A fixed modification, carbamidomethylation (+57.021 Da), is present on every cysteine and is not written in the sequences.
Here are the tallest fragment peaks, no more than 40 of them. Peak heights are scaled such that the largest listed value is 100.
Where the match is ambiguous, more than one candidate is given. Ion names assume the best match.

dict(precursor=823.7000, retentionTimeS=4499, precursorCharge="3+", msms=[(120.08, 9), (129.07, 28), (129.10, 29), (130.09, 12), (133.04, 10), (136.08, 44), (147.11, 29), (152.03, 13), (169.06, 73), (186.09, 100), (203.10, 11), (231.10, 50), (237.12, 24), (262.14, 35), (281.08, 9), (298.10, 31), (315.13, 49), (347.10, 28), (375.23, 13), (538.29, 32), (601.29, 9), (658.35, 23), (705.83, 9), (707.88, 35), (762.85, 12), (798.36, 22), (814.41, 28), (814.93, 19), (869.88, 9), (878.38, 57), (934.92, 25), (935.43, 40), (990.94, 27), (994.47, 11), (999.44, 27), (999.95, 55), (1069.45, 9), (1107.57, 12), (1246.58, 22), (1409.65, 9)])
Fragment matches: 120.08 imm F, 129.10 y1-H2O, 130.09 y1-NH3, 133.04 imm C(cam), 136.08 imm Y, 147.11 y1, 315.13 internal GQE, 347.10 internal CAD, 762.85 y12++, 798.36 y13++, 878.38 y14++, 934.92 y15++, 935.43 y15++ iso1, 999.44 y16++, 999.95 y16++ iso1, 1246.58 y10, 1409.65 y11
Best candidate: (carb)-DKGQELCADYSENTFTEYKK
Confidence: 85%
Modifications: carbamylation on the N-terminus | Mass error: -0.8 ppm | Matched intensity: 44% | Source protein: Vitamin D-binding protein (GC, P02774) | Taxon: Homo sapiens | Measured neutral mass: 2468.078 Da

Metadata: The specimen is from Homo sapiens. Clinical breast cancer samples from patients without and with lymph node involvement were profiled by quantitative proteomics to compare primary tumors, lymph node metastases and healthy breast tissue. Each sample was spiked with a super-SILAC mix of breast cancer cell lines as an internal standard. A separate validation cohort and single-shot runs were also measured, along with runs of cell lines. Fragmentation used: HCD.